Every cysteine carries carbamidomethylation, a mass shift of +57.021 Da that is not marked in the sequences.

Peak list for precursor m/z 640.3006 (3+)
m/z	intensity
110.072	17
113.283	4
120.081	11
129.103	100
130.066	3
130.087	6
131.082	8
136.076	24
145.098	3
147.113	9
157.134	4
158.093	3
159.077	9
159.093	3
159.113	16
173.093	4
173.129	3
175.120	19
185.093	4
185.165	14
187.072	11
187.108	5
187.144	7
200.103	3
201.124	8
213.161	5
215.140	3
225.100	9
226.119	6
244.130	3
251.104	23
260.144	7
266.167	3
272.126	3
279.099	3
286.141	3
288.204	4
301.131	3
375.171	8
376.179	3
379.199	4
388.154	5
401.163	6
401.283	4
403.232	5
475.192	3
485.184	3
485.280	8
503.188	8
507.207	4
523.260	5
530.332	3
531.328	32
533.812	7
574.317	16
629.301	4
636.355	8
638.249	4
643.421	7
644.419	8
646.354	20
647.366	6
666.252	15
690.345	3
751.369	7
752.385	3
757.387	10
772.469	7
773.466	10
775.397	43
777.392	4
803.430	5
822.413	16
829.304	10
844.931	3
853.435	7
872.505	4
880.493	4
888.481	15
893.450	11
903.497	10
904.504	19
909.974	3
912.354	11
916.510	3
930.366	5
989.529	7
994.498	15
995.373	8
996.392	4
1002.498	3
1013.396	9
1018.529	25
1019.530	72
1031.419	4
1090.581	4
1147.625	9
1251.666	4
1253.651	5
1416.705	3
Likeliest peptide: DYSHYYTTIQ(deam)DLRDK (confidence 99%)
Mods: deamidation on Q10
Theoretical neutral mass: 1917.8745 Da
Error: +2.9 ppm
Explained intensity: 43%
Cleavages seen: 11 of 14
Protein: Keratin, type I cytoskeletal 19 (KRT19, P08727)
Location: 126-140
Taxon: Homo sapiens
Order not fixed by the main ion series: D1-Y2, L12-D14
Assigned peaks: 110.072 = immonium H, 129.103 = y_1-H2O, 130.087 = y_1-NH3, 136.076 = immonium Y, 147.113 = y_1, 244.130 = y_2-H2O, 251.104 = a_2, 266.167 = y_4²⁺, 279.099 = b_2, 379.199 = y_6-H2O²⁺, 475.192 = a_4, 485.184 = b_4-H2O, 503.188 = b_4, 507.207 = b_8-H2O²⁺, 531.328 = y_4, 646.354 = y_5, 666.252 = b_5, 757.387 = y_6-H2O, 775.397 = y_6, 777.392 = y_12²⁺, 829.304 = b_6, 888.481 = y_7, 912.354 = b_7-H2O, 930.366 = b_7, 989.529 = y_8, 1013.396 = b_8-H2O, 1031.419 = b_8, 1090.581 = y_9, 1253.651 = y_10, 1416.705 = y_11

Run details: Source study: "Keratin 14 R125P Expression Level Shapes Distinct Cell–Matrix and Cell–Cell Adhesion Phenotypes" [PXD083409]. Species sampled: Homo sapiens. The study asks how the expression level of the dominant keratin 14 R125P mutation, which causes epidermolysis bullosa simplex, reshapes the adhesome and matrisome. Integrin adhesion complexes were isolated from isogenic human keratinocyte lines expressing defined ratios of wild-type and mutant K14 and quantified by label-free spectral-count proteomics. Experimental condition: material: integrin adhesion complexes from keratinocytes; time: 72 h culture; extract: DTBP-crosslinked integrin adhesion complex isolation, in-gel trypsin digestion. Proteins were subjected to digestion with trypsin. The instrument in this experiment was Q Exactive HF.